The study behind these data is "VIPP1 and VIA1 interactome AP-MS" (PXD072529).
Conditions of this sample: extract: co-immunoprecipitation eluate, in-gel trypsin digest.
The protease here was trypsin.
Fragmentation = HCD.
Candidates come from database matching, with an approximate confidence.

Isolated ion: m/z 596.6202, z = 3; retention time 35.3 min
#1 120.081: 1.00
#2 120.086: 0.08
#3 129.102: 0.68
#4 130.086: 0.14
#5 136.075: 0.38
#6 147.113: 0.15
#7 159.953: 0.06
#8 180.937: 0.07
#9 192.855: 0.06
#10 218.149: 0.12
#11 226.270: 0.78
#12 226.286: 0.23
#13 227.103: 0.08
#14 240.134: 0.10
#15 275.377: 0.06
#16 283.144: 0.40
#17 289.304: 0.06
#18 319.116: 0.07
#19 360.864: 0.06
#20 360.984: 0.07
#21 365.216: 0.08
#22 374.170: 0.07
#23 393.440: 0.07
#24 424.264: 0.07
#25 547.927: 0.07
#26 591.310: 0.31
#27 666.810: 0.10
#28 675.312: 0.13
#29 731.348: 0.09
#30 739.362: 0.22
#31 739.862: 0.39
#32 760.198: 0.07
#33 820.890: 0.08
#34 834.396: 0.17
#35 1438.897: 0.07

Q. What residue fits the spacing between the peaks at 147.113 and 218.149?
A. Taking the difference yields 71.036, in agreement with alanine (A), residue mass 71.037.

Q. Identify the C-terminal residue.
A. K, that is, lysine.

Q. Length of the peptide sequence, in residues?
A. Length: 14 residues.

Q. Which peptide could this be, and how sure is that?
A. FYKEEEKNEPEFAK [near certain, 99%]

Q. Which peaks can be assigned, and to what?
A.
147.113: y1
218.149: y2
365.216: y3
591.310: y5
834.396: y7
675.312: y11²⁺
739.362: y12²⁺
820.890: y13²⁺
129.102: y1-H2O
130.086: y1-NH3
283.144: a2
227.103: internal EP
374.170: internal PEF
120.081: immonium F
136.075: immonium Y
739.862: y12²⁺ M+1

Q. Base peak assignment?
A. The peak at m/z 120.081 is assigned to immonium F, which represents the immonium ion of phenylalanine.